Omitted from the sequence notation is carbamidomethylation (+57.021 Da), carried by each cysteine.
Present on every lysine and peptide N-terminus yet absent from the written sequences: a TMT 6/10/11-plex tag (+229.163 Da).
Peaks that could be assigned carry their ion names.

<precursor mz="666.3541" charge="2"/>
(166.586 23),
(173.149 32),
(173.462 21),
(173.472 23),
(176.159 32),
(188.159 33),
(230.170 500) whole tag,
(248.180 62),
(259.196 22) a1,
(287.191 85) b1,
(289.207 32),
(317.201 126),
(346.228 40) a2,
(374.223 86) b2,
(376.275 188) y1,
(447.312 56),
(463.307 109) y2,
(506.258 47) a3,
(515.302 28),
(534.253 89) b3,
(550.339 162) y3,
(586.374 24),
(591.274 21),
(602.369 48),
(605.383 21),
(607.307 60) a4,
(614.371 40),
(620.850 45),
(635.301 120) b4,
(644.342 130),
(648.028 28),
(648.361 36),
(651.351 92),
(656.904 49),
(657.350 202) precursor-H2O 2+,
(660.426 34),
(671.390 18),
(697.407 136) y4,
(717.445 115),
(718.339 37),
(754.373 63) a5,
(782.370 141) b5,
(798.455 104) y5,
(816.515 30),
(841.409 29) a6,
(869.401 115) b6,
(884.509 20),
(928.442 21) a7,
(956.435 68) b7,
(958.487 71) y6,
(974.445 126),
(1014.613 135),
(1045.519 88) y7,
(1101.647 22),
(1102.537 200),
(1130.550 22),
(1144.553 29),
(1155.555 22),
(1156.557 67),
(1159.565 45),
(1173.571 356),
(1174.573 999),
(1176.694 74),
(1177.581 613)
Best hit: GSCTFSSK (0.99)
PTMs: only the fixed ones
Formula: C51[13C]8H96N12[15N]2O18S
Theoretical neutral mass: 1330.6957 Da
Matched intensity: 39%
Protein match: Peptide hydrolase (CTHT_0000910, G0RYX4)
Organism: Chaetomium thermophilum
Neutral mass: 1330.694 Da
Residues the ladder does not order: none
Another precursor seems to contribute: SPTVGGGVAK [z=2] - y2 447.31, b3 515.30, b4 614.37, y5 660.43, b5 671.39, y6 717.45, y7 816.52, y9 1014.61

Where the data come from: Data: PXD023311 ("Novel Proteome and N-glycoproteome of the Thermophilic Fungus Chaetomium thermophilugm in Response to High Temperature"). This one is from Thermochaetoides thermophila. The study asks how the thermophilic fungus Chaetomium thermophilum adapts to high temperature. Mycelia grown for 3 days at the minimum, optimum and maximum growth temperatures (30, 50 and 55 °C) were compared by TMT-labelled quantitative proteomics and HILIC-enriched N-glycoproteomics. The sample: strain: CGMCC 3.17990; material: mycelium; medium: CCM medium; time: 3 days growth; temperature: 30, 50 and 55 °C mixed in one TMT set; fraction: 14. Proteins were digested with trypsin. Measured on Q Exactive Plus (HCD).